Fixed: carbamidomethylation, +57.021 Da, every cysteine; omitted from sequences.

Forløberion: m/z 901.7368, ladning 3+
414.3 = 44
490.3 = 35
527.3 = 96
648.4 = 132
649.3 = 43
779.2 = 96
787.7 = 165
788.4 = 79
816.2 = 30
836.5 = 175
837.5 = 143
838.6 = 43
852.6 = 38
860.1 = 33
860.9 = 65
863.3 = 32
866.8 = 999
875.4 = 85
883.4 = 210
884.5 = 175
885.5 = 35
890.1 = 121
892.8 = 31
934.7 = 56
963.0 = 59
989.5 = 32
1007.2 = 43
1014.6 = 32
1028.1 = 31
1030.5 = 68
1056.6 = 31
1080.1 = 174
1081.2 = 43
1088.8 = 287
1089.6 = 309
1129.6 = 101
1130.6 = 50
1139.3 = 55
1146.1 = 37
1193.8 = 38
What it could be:
- LWNLPCVFVCENN[Deamidated]GYGMGTSVER (prob. 0.70)
- LWNLPCVFVCEN[Deamidated]NGYGMGTSVER (prob. 0.15)
- other (prob. 0.15)
The peaks do not settle the modification site.
Peak labels (best match): y4 at 490.3; y6 at 648.4; y8 at 836.5; y10 at 1056.6; y14^2 at 787.7; y19^2 at 1088.8; b3 at 414.3; b4 at 527.3; b7 at 883.4; b8 at 1030.5; b9 at 1129.6; b16^2 at 963.0; y19-H2O^2 at 1080.1; y6 isotope at 649.3; b9 isotope at 1130.6

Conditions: Sample species: Magallana gigas. Gill mitochondria isolated; total proteins separated by 1D PAGE and in-gel trypsin digested (LTQ Orbitrap Classic), or phosphoproteins enriched with Pro-Q Diamond, short 1D PAGE cleanup, in-gel digestion, StageTips; C18 nanoLC, data-dependent CID MS/MS on LTQ Orbitrap Velos. Sample details: material: gill mitochondria; extract: phosphoprotein-enriched mitochondrial proteins. The digestion used trypsin. Fragment m/z values are accurate only to about 0.5.